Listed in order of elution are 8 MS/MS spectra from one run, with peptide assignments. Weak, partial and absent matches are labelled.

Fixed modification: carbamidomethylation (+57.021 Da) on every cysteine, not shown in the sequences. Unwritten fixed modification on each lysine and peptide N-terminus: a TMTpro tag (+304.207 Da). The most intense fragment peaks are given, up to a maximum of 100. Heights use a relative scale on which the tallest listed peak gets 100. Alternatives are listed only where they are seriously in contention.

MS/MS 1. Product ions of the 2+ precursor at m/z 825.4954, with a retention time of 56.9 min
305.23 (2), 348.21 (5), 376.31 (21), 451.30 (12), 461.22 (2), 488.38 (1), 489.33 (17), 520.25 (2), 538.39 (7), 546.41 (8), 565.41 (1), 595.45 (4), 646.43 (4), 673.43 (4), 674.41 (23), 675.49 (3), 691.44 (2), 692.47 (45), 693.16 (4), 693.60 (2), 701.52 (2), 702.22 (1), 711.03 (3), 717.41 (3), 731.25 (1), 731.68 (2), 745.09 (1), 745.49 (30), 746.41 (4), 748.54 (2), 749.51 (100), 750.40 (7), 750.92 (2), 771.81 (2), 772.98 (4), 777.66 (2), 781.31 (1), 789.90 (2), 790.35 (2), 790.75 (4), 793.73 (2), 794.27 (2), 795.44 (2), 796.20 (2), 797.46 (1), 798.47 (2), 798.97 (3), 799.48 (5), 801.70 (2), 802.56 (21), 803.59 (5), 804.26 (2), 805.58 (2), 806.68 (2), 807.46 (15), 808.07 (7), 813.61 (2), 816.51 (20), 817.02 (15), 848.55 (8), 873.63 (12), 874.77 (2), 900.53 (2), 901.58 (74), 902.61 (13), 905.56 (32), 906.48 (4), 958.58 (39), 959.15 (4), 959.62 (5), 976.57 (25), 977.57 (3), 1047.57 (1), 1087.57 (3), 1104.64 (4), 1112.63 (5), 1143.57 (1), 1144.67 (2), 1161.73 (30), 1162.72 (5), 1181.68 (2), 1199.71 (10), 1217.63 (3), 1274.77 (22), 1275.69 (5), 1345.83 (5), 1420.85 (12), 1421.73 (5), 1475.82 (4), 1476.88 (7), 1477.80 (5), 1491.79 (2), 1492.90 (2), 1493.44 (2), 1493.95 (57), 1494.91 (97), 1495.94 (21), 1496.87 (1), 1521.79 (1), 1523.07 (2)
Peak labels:
* 749.51 = y5
* 901.58 = b7
* 692.47 = y4
* 958.58 = b8
* 905.56 = y7
* 1161.73 = y10
* 745.49 = b5
* 976.57 = y8
* 674.41 = b4
* 1274.77 = y11
* 376.31 = b1
* 802.56 = b6
* 816.51 = parent-18(2+)
* 489.33 = b2
* 902.61 = b7 M+1
* 873.63 = a7
* 451.30 = y1
* 1199.71 = b11
* 848.55 = y6
* 546.41 = b3
* 750.40 = y5 M+1
* 538.39 = y2
* 1275.69 = y11 M+1
* 1162.72 = y10 M+1
* 803.59 = b6 M+1
* 1112.63 = b10
* 348.21 = a1
* 746.41 = b5 M+1
* 1104.64 = y9
* 646.43 = a4
* 906.48 = y7 M+1
* 595.45 = y3
* 977.57 = y8 M+1
* 717.41 = a5
* 1087.57 = y9-17
* 1181.68 = b11-18
Suggested sequence: ALGQAGVGPGSK
Probability: 99%
Modifications: only the fixed ones
Molecular formula: C60[13C]14H126N16[15N]4O21
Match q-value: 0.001
Specificity: one end was not made by the enzyme

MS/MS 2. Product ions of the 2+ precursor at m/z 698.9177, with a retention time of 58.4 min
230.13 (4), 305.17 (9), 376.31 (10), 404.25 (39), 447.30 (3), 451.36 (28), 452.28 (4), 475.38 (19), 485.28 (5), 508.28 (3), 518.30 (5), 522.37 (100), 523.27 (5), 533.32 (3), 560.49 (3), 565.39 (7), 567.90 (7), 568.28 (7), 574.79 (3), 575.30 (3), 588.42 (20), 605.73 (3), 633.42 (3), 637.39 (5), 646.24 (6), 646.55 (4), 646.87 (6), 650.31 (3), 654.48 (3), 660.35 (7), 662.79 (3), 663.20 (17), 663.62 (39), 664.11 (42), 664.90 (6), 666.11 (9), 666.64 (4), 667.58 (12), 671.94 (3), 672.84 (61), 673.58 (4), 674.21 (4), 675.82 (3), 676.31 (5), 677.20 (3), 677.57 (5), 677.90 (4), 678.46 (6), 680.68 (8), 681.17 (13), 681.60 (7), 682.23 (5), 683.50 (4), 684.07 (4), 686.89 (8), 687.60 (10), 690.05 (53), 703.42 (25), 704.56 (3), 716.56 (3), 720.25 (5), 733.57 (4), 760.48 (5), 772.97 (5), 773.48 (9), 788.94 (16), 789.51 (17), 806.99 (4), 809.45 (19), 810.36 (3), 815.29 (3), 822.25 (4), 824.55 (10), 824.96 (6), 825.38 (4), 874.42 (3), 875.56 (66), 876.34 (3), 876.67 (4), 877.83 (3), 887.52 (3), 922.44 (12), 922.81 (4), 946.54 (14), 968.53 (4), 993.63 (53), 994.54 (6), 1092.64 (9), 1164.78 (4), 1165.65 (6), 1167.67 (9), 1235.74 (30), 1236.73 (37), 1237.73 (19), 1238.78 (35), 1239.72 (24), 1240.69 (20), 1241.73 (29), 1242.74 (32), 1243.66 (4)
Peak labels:
* 522.37 = y2
* 875.56 = b6
* 690.05 = parent-18(2+)
* 993.63 = y7
* 404.25 = b1
* 451.36 = y1
* 703.42 = b4
* 588.42 = b3
* 809.45 = y5
* 475.38 = b2
* 946.54 = b7
* 922.44 = y6
* 376.31 = a1
* 994.54 = y7 M+1
* 523.27 = y2 M+1
* 760.48 = b5
* 637.39 = y3
* 452.28 = y1 M+1
* 704.56 = b4 M+1
* 810.36 = y5 M+1
* 560.49 = a3
* 447.30 = a2
Suggested sequence: VALDGDAK
Probability: 99%
Modifications: only the fixed ones
Molecular formula: C49[13C]14H107N11[15N]4O19
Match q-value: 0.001
Specificity: one end was not made by the enzyme

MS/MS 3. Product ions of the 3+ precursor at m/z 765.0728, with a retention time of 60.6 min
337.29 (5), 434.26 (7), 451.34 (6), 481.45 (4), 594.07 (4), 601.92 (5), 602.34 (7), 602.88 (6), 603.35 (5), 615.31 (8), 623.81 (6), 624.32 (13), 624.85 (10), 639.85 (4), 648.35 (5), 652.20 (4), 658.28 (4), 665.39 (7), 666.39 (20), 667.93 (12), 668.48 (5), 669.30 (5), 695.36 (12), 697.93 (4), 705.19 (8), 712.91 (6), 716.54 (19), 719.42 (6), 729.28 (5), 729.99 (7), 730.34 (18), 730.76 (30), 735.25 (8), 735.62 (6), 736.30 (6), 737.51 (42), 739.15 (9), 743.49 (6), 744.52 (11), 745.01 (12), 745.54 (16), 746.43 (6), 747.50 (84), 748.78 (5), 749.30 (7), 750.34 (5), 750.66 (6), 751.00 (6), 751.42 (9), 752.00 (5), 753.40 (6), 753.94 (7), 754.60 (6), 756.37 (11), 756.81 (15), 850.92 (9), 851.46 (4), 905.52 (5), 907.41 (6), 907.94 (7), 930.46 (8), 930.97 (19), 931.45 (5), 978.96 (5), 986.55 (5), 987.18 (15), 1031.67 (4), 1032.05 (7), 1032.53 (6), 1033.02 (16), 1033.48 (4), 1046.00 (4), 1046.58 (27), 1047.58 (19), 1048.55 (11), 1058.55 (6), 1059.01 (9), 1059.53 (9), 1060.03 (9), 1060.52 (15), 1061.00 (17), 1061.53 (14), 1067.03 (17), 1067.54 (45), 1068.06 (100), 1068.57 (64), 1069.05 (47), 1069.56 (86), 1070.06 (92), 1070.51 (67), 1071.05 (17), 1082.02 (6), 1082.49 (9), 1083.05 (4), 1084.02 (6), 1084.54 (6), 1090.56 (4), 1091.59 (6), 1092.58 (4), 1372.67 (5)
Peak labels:
* 1046.58 = y10
* 666.39 = y12(2+)
* 1047.58 = y10 M+1
* 745.54 = y7-18
* 624.32 = b8(2+)
* 695.36 = y13(2+)
* 756.37 = b11-18(2+)
* 1060.03 = b17(2+)
* 850.92 = b13(2+)
* 434.26 = b1
* 601.92 = y11(2+)
* 668.48 = b3
* 1090.56 = b7
Suggested sequence: EAYVHGERPGEAVITGFR isolated at M+1
Probability: 40%

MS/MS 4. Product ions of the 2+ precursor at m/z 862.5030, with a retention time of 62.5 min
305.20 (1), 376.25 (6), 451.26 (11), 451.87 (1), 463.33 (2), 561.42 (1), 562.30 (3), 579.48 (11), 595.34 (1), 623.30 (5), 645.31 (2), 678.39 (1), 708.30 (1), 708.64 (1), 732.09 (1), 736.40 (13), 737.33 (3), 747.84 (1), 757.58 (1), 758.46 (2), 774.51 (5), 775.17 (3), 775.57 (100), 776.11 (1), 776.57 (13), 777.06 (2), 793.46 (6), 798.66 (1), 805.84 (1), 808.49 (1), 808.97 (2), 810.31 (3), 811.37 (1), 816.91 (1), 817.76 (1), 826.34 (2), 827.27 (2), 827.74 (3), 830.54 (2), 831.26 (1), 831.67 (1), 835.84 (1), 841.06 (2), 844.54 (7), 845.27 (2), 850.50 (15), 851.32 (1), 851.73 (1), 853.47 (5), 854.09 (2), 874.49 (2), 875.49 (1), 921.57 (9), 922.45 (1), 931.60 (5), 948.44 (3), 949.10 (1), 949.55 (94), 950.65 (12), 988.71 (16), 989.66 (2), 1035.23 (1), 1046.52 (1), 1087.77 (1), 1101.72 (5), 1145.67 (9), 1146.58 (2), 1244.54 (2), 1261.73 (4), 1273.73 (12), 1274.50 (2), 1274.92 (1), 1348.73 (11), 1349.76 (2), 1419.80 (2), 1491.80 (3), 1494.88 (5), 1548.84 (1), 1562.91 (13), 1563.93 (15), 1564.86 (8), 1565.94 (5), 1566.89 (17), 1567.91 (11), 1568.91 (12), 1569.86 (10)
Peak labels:
* 775.57 = y4
* 949.55 = b7
* 988.71 = y7
* 850.50 = b6
* 736.40 = b4
* 950.65 = b7 M+1
* 1273.73 = b10
* 1348.73 = y10
* 451.26 = y1
* 579.48 = y2
* 921.57 = a7
* 1145.67 = b9
* 376.25 = b1
* 793.46 = b5
* 623.30 = b3
* 853.47 = parent-18(2+)
* 1101.72 = y8
* 1261.73 = y9
* 562.30 = y2-17
* 737.33 = b4 M+1
* 989.66 = y7 M+1
* 874.49 = y5
* 463.33 = b2
* 1146.58 = b9 M+1
* 1349.76 = y10 M+1
* 851.32 = b6 M+1
* 875.49 = y5 M+1
Suggested sequence: ASCLGGVPVQK
Probability: 99%
Modifications: only the fixed ones
Molecular formula: C63[13C]14H132N16[15N]4O21S
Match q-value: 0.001
Specificity: one end was not made by the enzyme

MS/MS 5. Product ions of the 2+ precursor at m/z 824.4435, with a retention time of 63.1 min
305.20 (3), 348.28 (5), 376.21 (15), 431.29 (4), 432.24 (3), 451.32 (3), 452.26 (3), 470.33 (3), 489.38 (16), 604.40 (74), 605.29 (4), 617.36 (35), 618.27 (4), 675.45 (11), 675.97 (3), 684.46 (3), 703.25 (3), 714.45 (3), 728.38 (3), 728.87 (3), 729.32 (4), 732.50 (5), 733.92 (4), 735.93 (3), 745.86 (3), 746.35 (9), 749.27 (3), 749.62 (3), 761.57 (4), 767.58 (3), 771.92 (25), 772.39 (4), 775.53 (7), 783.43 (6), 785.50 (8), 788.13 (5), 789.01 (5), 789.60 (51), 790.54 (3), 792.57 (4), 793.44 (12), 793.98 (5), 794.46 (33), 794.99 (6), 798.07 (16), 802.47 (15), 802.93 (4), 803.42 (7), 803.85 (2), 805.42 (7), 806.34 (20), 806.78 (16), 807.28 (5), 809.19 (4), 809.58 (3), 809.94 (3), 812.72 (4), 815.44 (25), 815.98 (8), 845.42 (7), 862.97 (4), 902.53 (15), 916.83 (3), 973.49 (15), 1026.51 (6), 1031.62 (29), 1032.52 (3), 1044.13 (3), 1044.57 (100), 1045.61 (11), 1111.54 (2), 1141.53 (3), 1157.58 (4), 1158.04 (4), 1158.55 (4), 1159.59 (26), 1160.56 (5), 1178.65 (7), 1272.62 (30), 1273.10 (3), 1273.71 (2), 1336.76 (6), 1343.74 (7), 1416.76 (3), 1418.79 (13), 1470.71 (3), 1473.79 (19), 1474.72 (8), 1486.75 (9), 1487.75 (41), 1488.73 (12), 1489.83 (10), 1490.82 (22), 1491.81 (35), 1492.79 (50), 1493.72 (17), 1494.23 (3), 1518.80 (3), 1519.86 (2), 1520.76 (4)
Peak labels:
* 1044.57 = y10
* 604.40 = b3
* 617.36 = y5
* 1272.62 = y12
* 1031.62 = b8
* 1159.59 = y11
* 815.44 = parent-18(2+)
* 1473.79 = b12
* 489.38 = b2
* 902.53 = b7
* 376.21 = b1
* 973.49 = y9
* 1045.61 = y10 M+1
* 675.45 = b4
* 746.35 = y6
* 1474.72 = b12 M+1
* 785.50 = b6-18
* 845.42 = y7
* 775.53 = a6
* 1178.65 = b9
* 1336.76 = b11
* 1026.51 = y10-18
* 348.28 = a1
* 732.50 = b5
* 1160.56 = y11 M+1
* 605.29 = b3 M+1
* 618.27 = y5 M+1
* 729.32 = y6-17
* 1032.52 = b8 M+1
* 1141.53 = y11-18
* 728.38 = y6-18
* 452.26 = y4-18
* 470.33 = y4
* 714.45 = b5-18
Suggested sequence: ALDAGAVEFGTHR
Probability: 99%
Modifications: only the fixed ones
Molecular formula: C66[13C]7H115N19[15N]2O22
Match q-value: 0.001
Specificity: one end was not made by the enzyme

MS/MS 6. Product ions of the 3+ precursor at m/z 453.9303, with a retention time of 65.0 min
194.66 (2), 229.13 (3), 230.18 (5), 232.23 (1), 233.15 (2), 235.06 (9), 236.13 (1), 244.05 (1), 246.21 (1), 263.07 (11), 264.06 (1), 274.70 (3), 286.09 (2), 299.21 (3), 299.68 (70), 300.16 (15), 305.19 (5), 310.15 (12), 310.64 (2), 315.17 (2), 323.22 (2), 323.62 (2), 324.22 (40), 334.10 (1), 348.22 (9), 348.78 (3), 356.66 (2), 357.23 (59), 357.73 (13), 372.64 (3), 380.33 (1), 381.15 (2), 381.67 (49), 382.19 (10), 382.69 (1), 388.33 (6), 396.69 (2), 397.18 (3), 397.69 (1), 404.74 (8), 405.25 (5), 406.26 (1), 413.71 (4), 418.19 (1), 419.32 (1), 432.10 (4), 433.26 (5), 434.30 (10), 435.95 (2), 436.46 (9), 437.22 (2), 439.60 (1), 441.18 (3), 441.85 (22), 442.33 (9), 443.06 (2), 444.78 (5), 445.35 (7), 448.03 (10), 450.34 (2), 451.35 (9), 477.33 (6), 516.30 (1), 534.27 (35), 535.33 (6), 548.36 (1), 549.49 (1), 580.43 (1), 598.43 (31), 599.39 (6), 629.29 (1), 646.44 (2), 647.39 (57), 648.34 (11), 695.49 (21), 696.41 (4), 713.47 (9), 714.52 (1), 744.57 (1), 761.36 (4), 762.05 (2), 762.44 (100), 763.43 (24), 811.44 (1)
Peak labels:
* 762.44 = b5
* 299.68 = y2(2+)
* 357.23 = y3(2+)
* 647.39 = b4
* 381.67 = b5(2+)
* 324.22 = b4(2+)
* 534.27 = b3
* 598.43 = y2
* 763.43 = b5 M+1
* 695.49 = y3-18
* 648.34 = b4 M+1
* 434.30 = y1-17
* 448.03 = parent-18(3+)
* 442.33 = y5(2+)
* 713.47 = y3
* 451.35 = y1
* 404.74 = y4-18(2+)
* 599.39 = y2 M+1
* 477.33 = b2
* 535.33 = b3 M+1
* 413.71 = y4(2+)
* 714.52 = y3 M+1
Suggested sequence: N(+0.98)GGIDFK
Probability: 95%
Modifications: deamidation on N1
Molecular formula: C49[13C]14H100N10[15N]4O18
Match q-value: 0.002

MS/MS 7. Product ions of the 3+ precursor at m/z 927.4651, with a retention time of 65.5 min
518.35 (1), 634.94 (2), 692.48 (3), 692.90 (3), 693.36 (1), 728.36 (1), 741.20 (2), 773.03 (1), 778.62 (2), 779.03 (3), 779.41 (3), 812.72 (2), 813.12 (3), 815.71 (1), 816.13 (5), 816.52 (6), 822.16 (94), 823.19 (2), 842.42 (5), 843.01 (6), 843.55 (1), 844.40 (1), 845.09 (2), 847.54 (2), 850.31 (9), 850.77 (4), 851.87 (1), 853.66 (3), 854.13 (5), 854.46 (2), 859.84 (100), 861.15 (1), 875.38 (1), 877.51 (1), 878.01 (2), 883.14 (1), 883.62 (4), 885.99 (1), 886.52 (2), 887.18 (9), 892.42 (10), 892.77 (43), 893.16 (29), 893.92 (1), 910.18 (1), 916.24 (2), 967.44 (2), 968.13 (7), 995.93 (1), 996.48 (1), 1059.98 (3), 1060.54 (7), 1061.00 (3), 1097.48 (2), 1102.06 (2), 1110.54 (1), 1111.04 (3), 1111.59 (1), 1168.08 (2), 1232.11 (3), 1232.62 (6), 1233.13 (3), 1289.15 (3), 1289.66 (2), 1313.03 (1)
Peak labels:
* 859.84 = b21(3+)
* 822.16 = b20(3+)
* 892.77 = b22(3+)
* 842.42 = b13(2+)
* 692.48 = b9(2+)
* 1059.98 = b17(2+)
* 1232.11 = b20(2+)
* 967.44 = b15(2+)
Suggested sequence: LYVPTRPHDAGGDSYGQTNEIVS
Probability: 90%
Modifications: only the fixed ones
Molecular formula: C115[13C]7H187N31[15N]2O41
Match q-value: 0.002
Specificity: one end was not made by the enzyme

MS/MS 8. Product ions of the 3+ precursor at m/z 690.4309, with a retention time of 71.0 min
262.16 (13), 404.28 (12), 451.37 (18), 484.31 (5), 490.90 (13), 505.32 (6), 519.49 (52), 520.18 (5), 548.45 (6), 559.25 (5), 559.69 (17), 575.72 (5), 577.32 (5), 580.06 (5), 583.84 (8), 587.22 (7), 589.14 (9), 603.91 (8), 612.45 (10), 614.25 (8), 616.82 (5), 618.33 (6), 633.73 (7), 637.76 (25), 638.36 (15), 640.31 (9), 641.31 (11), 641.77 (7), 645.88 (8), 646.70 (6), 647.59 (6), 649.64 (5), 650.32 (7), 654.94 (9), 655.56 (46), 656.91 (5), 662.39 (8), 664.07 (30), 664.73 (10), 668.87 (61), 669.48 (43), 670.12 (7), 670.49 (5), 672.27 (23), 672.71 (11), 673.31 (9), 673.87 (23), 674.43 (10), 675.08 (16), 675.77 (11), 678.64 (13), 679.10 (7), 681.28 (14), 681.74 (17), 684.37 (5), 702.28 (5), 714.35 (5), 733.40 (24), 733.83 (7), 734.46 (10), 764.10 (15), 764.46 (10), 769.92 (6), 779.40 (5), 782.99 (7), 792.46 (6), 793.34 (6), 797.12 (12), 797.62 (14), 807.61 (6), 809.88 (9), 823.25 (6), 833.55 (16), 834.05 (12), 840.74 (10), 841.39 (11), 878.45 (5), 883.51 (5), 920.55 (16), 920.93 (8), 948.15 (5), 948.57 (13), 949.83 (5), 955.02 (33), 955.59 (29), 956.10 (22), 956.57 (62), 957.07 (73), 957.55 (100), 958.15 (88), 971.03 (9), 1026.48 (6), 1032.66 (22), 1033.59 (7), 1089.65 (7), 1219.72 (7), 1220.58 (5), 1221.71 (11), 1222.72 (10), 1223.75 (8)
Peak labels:
* 668.87 = y7(2+)
* 519.49 = y4(2+)
* 733.40 = b4
* 1032.66 = b7
* 451.37 = y1
* 833.55 = y10(2+)
* 490.90 = y3(2+)
* 404.28 = b1
* 612.45 = y6(2+)
* 809.88 = b10(2+)
* 583.84 = y5(2+)
* 1033.59 = b7 M+1
* 782.99 = y9(2+)
* 1089.65 = b8
* 505.32 = b2
* 618.33 = b3
* 883.51 = y2
Suggested sequence: VTLDLGEGPKK
Probability: 99%
Modifications: only the fixed ones
Molecular formula: C75[13C]21H164N16[15N]6O26
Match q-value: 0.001
Specificity: one end was not made by the enzyme

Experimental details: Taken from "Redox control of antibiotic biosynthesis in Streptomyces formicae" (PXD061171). The sample was sourced from Streptomyces formicae. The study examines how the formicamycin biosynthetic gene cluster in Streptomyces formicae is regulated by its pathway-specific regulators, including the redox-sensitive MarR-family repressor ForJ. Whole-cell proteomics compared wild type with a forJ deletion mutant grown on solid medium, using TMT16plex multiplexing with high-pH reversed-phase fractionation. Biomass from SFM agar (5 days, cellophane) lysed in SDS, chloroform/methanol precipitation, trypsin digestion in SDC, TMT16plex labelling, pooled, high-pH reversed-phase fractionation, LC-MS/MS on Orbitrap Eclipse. Experimental condition: material: whole-cell biomass; medium: SFM agar; time: 5 days growth. The proteins were cleaved with trypsin. These are CID spectra acquired on Orbitrap Eclipse. Expect fragment mass errors of up to 0.5 m/z.